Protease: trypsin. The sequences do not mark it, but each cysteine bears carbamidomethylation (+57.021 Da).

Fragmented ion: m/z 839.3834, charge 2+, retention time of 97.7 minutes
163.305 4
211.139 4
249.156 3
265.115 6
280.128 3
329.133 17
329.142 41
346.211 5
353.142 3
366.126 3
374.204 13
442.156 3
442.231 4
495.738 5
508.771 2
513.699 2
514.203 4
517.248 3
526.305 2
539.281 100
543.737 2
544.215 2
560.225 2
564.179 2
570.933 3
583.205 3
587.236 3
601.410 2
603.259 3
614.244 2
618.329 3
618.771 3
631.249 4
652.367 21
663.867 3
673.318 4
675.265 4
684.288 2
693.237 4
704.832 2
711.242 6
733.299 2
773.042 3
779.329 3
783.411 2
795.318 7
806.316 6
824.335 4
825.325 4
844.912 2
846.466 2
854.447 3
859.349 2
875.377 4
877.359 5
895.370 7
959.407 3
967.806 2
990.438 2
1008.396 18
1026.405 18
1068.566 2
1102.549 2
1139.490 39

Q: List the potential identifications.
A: {"TYSDDELAMIPIYF": "99%"}

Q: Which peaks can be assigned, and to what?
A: {"b2": 265.115, "internal YSD": 366.126, "internal PIY": 374.204, "y3": 442.231, "y4": 539.281, "y5": 652.367, "b6-H2O": 693.237, "b6": 711.242, "y6": 783.411, "b7-H2O": 806.316, "b7": 824.335, "y7": 854.447, "b8-H2O": 877.359, "b8": 895.370, "b9-H2O": 1008.396, "b9": 1026.405, "b10": 1139.490}